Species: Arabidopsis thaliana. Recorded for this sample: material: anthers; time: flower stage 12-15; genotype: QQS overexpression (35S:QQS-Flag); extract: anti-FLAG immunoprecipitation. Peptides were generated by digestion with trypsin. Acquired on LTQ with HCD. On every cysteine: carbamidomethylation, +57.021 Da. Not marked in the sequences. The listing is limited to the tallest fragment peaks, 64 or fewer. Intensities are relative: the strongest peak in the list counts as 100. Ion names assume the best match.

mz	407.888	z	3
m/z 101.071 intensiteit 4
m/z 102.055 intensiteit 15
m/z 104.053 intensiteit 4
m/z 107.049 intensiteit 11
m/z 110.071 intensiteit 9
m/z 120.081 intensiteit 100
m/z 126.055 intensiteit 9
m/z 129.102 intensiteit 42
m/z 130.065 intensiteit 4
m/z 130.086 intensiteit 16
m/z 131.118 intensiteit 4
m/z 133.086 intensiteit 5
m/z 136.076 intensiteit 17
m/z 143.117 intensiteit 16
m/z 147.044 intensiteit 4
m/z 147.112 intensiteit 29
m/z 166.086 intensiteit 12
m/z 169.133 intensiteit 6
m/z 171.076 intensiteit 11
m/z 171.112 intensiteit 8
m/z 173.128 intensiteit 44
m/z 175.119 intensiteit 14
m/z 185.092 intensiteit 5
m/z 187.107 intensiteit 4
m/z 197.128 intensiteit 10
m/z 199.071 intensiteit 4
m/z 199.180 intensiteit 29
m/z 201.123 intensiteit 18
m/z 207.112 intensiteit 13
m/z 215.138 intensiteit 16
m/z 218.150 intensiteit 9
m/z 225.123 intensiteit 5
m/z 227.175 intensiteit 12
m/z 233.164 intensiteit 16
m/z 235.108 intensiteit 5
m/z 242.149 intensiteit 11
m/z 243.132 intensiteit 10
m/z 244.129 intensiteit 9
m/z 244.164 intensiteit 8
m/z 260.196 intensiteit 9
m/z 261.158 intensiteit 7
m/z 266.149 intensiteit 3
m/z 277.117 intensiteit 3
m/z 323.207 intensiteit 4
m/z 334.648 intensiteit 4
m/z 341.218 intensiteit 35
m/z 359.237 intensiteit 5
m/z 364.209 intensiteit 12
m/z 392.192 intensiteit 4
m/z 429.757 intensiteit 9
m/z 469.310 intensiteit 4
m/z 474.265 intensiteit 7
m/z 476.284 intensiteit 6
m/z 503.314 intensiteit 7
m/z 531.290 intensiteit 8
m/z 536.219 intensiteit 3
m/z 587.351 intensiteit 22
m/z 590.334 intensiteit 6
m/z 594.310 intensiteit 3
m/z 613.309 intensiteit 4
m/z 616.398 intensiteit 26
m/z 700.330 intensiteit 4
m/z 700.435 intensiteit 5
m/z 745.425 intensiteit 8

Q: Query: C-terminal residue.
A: That is lysine (K).

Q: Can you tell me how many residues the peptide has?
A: The peptide has 10 residues.

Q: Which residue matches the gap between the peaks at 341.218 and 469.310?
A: Peak-to-peak difference 128.092; matches lysine (K), residue mass 128.095.

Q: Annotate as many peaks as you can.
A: y1 147.11, y2 244.16, y3 341.22, y3²⁺ 171.11, y4 469.31, y6 745.43, y7²⁺ 429.76, y1-H2O 129.10, y1-NH3 130.09, y3-H2O 323.21, y6-H2O²⁺ 364.21, b2-H2O 199.07, a1 102.06, Imm-F 120.08

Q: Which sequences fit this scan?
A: ESFLEFKPPK
How sure: high, 99%
Could also be: n/a

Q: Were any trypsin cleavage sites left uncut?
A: None.

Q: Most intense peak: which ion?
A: The ion Imm-F gives the peak at m/z 120.081; it corresponds to the immonium ion of phenylalanine.

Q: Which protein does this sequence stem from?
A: AT-rich interactive domain-containing protein 6 (ARID6, C0SUW7), residues 122 to 131 (not unique: other genes encoding it, 2).